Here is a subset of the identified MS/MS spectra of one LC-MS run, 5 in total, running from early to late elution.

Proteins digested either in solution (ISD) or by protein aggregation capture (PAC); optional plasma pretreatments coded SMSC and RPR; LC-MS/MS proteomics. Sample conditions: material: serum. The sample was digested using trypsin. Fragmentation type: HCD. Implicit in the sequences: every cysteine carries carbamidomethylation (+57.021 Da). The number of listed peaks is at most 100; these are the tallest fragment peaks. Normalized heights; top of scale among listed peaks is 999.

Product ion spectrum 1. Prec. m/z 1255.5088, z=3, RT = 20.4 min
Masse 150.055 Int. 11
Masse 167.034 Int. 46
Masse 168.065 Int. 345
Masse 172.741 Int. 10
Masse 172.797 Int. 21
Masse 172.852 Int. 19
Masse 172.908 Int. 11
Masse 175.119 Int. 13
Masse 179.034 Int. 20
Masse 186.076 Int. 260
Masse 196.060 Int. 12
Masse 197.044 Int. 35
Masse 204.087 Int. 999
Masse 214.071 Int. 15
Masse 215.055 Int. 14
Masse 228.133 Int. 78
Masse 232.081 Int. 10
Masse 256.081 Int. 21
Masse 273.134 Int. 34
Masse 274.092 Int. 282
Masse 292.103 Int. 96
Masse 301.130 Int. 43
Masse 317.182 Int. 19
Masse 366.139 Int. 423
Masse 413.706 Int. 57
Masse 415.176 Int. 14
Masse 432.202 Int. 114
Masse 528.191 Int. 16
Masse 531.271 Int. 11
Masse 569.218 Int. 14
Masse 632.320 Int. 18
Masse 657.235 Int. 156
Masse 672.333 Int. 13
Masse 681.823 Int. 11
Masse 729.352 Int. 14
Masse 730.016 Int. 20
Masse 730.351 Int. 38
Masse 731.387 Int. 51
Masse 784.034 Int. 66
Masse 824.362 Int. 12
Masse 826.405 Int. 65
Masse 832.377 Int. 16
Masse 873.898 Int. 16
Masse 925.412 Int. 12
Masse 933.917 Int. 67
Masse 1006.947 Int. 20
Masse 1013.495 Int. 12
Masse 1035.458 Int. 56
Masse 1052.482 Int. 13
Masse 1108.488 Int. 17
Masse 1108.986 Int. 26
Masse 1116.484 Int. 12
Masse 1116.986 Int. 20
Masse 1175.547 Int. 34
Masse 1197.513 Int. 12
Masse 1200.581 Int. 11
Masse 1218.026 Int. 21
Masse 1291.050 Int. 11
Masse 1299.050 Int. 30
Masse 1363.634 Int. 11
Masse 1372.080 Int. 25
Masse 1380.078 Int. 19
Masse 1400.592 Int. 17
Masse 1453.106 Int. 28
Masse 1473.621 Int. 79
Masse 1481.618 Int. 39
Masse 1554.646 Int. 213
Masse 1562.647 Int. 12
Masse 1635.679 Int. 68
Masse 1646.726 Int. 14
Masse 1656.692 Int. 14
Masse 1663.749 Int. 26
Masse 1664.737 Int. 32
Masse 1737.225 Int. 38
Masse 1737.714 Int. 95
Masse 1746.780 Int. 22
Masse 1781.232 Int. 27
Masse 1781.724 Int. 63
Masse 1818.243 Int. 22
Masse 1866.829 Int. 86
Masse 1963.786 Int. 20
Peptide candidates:
1. HYTN(HexNAc5Hex4Fuc1NeuAc1)SSQDVTVPCR (90%)
PTMs: an N-glycan of composition HexNAc5Hex4Fuc1NeuAc1 on N4; Molecular formula: C149H238N28O82S; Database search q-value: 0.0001; Neutral mass: 3763.505 Da
What each peak is: {"ox HexNAc-2H2O": 168.065, "y1": 175.119, "ox HexNAc-H2O": 186.076, "ox HexNAc": 204.087, "a2": 273.134, "ox NeuAc-H2O": 274.092, "ox NeuAc": 292.103, "b2": 301.130, "ox HexHexNAc": 366.139, "y3-NH3": 415.176, "y3": 432.202, "ox Hex2HexNAc": 528.191, "y4": 531.271, "y5": 632.320, "ox HexHexNAcNeuAc": 657.235, "y6": 731.387, "Y0++": 832.377, "Y1++": 933.917, "Y1+Fuc++": 1006.947, "Y2++": 1035.458, "Y2+Fuc++": 1108.488, "Y2+Fuc++ isotope": 1108.986, "Y3++": 1116.484, "Y3++ isotope": 1116.986, "Y4++": 1197.513, "y12": 1363.634, "Y0": 1663.749, "Y1": 1866.829}

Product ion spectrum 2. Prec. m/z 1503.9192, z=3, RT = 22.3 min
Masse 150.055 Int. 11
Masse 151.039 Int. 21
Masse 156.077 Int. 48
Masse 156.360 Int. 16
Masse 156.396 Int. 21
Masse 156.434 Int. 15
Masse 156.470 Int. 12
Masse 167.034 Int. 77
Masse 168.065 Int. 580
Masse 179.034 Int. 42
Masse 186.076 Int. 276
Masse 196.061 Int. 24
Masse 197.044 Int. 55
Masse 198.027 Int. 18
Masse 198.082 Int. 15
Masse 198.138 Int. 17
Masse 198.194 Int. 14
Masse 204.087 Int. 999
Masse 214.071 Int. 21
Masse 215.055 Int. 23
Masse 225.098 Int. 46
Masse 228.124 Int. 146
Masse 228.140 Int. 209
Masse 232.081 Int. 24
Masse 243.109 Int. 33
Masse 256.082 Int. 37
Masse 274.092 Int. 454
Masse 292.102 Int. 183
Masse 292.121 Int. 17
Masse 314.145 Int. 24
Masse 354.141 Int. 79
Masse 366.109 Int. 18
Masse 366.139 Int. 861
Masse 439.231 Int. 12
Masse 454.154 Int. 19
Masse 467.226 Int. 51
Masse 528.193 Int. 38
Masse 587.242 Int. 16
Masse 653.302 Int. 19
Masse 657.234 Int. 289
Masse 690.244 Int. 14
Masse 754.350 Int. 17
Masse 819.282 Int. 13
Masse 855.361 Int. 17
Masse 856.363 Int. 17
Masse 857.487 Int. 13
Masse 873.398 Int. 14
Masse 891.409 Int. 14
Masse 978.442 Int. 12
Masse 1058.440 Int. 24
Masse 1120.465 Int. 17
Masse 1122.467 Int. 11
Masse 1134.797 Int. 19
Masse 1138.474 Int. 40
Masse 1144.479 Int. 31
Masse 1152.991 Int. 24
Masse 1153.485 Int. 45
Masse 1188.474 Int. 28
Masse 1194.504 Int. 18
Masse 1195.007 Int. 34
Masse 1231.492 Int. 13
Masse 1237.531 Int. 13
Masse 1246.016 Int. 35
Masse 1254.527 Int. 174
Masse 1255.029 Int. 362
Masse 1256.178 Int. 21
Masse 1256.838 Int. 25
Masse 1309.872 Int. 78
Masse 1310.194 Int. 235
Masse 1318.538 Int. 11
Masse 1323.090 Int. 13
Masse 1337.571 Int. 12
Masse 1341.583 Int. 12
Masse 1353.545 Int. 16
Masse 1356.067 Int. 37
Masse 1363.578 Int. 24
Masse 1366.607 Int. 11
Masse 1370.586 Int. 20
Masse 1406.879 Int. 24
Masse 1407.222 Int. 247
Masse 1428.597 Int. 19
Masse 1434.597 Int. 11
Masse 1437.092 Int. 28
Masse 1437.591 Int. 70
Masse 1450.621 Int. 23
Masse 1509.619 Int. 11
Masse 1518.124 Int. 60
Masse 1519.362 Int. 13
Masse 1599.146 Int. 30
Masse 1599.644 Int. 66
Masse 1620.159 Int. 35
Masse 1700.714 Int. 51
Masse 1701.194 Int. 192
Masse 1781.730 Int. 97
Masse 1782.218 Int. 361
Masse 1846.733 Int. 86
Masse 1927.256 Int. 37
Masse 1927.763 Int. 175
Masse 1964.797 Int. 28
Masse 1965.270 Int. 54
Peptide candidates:
1. SHEIWTHSCPQSPGN(HexNAc4Hex5NeuAc2)GTDASH (90%)
PTMs: an N-glycan of composition HexNAc4Hex5NeuAc2 on N15; Molecular formula: C179H273N37O96S; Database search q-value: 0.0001; Neutral mass: 4508.736 Da
What each peak is: {"y1": 156.077, "ox HexNAc-2H2O": 168.065, "ox HexNAc-H2O": 186.076, "ox HexNAc": 204.087, "b2": 225.098, "y2": 243.109, "ox NeuAc-H2O": 274.092, "ox NeuAc": 292.102, "y3": 314.145, "b3": 354.141, "ox HexHexNAc": 366.139, "a4": 439.231, "b4": 467.226, "ox Hex2HexNAc": 528.193, "y6": 587.242, "b5": 653.302, "ox HexHexNAcNeuAc": 657.234, "b6": 754.350, "y9": 855.361, "y9 isotope": 856.363, "b7-H2O": 873.398, "b7": 891.409, "b8": 978.442, "b9-H2O": 1120.465, "b9": 1138.474, "Y0++": 1152.991, "Y0++ isotope": 1153.485, "Y1++": 1254.527, "Y1++ isotope": 1255.029, "Y2++": 1356.067, "b11": 1363.578, "Y3++": 1437.092, "Y3++ isotope": 1437.591, "b12": 1450.621, "Y4++": 1518.124, "Y5++": 1599.146, "Y5++ isotope": 1599.644, "b15-H2O": 1700.714}

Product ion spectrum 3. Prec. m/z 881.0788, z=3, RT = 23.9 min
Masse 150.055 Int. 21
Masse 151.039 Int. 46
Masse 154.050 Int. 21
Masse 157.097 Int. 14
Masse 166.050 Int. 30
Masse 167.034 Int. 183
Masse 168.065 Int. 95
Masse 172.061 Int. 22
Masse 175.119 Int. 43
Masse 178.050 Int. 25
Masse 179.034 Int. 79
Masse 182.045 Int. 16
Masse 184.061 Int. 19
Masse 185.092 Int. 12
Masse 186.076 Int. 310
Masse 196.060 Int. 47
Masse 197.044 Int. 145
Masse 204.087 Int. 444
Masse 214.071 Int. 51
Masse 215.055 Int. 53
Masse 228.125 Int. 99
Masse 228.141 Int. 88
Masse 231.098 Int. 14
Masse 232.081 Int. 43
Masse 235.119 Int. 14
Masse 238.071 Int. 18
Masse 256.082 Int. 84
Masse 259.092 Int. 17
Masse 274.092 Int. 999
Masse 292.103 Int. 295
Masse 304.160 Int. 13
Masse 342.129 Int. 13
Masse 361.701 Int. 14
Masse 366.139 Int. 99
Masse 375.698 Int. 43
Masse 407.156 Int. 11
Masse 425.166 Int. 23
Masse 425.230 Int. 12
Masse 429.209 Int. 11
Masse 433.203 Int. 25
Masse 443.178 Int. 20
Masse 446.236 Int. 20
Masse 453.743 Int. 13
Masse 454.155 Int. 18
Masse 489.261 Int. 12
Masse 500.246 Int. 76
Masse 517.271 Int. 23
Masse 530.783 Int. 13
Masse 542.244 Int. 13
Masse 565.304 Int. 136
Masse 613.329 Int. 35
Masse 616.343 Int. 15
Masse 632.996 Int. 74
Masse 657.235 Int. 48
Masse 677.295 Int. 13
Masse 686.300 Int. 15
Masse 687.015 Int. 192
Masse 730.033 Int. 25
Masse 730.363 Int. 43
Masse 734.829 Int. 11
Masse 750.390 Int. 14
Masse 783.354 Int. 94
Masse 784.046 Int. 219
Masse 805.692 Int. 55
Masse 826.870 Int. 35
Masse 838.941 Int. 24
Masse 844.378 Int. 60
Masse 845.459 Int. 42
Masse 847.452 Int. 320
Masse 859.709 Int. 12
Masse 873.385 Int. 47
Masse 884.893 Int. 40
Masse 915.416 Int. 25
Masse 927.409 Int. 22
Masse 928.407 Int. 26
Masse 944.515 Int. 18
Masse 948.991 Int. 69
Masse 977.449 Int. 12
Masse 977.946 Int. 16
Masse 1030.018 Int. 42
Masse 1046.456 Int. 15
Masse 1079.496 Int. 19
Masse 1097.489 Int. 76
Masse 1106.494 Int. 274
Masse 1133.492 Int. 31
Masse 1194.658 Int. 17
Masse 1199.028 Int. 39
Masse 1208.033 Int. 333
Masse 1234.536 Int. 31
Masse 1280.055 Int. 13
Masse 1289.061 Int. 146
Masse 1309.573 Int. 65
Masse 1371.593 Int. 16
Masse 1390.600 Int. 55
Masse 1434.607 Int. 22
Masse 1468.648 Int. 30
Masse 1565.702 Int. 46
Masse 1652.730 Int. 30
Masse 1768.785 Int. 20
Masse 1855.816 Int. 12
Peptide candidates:
1. RVEDLHVGATVAPSSR with O-linked sugar of composition HexNAc1Hex1NeuAc2 (+947.323 Da) (unlocalised) (90%)
Neutral mass: 2640.215 Da
What each peak is: {"internal-VG": 157.097, "ox HexNAc-2H2O": 168.065, "y1": 175.119, "internal-PS": 185.092, "ox HexNAc-H2O": 186.076, "ox HexNAc": 204.087, "ox NeuAc-H2O": 274.092, "ox NeuAc": 292.103, "ox HexHexNAc": 366.139, "b6++": 375.698, "b7++": 425.230, "y4-NH3": 429.209, "y4": 446.236, "b8++": 453.743, "b9++": 489.261, "b4": 500.246, "y5": 517.271, "b10-H2O++": 530.783, "Y0+++": 565.304, "b5": 613.329, "y6": 616.343, "Y1+++": 632.996, "ox HexHexNAcNeuAc": 657.235, "b6": 750.390, "Y0++": 847.452, "y10": 944.515, "Y1++": 948.991, "y12": 1194.658}

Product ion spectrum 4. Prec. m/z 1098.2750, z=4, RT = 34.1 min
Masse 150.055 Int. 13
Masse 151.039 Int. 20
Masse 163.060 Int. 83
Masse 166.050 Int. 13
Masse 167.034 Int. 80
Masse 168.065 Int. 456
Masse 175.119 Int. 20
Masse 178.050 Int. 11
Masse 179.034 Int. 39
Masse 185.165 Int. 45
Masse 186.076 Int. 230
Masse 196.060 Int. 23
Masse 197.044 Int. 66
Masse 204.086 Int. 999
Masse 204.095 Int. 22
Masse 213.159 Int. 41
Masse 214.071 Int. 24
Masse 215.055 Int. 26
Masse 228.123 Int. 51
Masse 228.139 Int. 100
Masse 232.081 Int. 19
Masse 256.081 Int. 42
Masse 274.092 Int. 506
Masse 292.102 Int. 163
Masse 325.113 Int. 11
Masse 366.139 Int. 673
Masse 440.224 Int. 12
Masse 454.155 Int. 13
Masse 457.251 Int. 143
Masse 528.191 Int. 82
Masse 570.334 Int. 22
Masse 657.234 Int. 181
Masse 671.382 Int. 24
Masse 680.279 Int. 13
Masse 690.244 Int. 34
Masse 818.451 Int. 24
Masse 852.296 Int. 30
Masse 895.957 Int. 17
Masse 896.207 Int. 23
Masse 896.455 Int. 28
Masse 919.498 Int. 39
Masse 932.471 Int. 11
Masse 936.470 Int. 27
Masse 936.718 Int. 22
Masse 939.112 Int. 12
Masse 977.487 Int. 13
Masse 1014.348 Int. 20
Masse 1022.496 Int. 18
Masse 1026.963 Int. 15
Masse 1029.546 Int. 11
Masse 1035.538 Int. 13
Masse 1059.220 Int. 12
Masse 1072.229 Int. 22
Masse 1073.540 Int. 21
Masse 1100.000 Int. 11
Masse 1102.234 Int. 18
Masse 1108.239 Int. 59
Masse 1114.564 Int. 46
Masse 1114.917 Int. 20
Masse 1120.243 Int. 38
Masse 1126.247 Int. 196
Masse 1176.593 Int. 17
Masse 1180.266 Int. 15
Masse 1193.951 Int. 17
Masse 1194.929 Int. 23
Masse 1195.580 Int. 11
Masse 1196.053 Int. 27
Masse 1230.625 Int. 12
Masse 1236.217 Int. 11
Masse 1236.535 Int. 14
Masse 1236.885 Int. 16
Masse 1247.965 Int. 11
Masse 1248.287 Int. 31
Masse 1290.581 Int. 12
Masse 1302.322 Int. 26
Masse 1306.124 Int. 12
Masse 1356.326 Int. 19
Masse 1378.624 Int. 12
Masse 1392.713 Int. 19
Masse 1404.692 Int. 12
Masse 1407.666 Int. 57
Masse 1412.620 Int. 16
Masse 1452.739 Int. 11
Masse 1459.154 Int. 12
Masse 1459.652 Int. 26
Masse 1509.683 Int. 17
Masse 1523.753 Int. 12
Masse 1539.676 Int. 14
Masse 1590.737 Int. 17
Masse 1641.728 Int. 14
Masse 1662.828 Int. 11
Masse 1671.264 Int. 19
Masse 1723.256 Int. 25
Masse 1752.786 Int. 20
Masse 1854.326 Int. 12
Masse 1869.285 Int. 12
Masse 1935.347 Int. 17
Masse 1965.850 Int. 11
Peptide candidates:
1. LVLSSEKTVLTPATNHMGNVTFTIPANR carrying about 1378 Da of N-glycan of unsettled composition (90%)
Neutral mass: 4389.071 Da
What each peak is: {"ox HexNAc-2H2O": 168.065, "y1": 175.119, "a2": 185.165, "ox HexNAc-H2O": 186.076, "ox HexNAc": 204.086, "b2": 213.159, "ox HexHexNAc": 366.139, "y4-NH3": 440.224, "y4": 457.251, "ox Hex2HexNAc": 528.191, "y5": 570.334, "y6": 671.382, "y7": 818.451, "y8": 919.498, "Y1+++": 1072.229, "Y4+++": 1247.965}

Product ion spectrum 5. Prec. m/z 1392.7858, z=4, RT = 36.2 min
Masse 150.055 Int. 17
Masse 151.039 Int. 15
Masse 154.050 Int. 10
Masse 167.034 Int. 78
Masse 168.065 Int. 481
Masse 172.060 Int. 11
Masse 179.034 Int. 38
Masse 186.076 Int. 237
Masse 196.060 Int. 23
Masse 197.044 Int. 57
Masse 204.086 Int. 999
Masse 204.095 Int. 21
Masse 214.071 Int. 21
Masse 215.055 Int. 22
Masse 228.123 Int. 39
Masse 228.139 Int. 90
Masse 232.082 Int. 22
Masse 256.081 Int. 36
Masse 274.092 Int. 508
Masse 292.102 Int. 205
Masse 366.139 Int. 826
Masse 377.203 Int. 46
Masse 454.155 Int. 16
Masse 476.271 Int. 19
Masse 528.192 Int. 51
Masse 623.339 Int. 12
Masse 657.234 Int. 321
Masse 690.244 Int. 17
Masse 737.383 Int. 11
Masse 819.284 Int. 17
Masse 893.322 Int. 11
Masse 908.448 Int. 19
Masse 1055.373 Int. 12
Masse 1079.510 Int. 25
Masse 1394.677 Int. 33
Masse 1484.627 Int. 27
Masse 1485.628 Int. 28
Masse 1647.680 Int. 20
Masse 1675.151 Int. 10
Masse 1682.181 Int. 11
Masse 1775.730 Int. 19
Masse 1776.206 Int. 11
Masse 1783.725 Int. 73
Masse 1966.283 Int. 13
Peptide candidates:
1. YFYN(HexNAc4Hex5NeuAc2)GTSM(ox)ACETFQYGGCMGNGNNFVTEK (90%)
PTMs: an N-glycan of composition HexNAc4Hex5NeuAc2 on N4 and oxidation on M8; Molecular formula: C228H339N43O110S4; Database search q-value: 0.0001; Neutral mass: 5567.114 Da
What each peak is: {"ox HexNAc-2H2O": 168.065, "ox HexNAc-H2O": 186.076, "ox HexNAc": 204.086, "ox NeuAc-H2O": 274.092, "ox NeuAc": 292.102, "ox HexHexNAc": 366.139, "y3": 377.203, "y4": 476.271, "ox Hex2HexNAc": 528.192, "y5": 623.339, "ox HexHexNAcNeuAc": 657.234, "y6": 737.383, "y8": 908.448, "y10": 1079.510, "y14": 1484.627, "y14 isotope": 1485.628, "y15": 1647.680, "Y0++": 1682.181, "y16": 1775.730, "Y1++": 1783.725, "Y3++": 1966.283}